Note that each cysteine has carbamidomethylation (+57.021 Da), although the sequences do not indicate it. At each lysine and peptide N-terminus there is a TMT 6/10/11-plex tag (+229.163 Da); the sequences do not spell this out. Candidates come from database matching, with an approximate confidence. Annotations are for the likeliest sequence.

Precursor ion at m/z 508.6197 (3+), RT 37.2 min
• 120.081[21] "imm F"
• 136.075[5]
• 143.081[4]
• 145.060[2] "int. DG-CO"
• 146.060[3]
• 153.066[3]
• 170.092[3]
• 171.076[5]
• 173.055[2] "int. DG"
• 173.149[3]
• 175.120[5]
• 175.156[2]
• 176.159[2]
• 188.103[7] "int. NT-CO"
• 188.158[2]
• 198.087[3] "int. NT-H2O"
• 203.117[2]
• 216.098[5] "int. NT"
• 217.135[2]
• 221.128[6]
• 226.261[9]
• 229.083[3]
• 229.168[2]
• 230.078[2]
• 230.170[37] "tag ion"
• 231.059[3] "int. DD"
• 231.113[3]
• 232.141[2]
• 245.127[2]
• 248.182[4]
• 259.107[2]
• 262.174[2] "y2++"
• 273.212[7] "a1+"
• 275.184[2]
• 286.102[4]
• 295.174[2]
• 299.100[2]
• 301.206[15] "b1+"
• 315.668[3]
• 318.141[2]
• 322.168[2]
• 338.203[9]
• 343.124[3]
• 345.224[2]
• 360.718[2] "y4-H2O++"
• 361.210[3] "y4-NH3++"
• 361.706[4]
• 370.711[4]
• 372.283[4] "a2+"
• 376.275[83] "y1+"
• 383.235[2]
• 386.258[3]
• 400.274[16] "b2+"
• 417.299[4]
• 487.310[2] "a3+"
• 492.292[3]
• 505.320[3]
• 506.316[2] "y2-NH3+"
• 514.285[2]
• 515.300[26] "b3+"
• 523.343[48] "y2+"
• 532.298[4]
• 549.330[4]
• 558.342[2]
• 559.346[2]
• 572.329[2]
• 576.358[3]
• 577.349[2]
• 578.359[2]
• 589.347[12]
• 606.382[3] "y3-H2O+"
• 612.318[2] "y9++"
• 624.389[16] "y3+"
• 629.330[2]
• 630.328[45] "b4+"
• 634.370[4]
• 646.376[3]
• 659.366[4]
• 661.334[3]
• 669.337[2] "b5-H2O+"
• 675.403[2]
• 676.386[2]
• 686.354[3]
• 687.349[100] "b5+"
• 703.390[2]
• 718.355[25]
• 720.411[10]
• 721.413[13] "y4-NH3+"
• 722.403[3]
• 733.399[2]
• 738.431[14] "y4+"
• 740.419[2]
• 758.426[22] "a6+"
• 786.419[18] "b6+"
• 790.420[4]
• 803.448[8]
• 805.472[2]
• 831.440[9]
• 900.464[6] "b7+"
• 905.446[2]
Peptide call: AVDDGVNTFK
Estimated confidence: very strong
Modified residues: only the fixed ones; Formula: C62[13C]8H112N14[15N]2O21; Calculated mass: 1522.8397 Da; Matched intensity: 67%; Bond coverage: 9 of 9; Protein match: T-complex protein 1 subunit theta (CCT8, P50990)

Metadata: The sample derives from Homo sapiens. Sample details: strain: SaOS-2; material: osteosarcoma cells; tmt mix: MST4 overexpression and empty vector control, three replicates each. Enzyme used for proteolysis: trypsin. Measured on Orbitrap Fusion (HCD).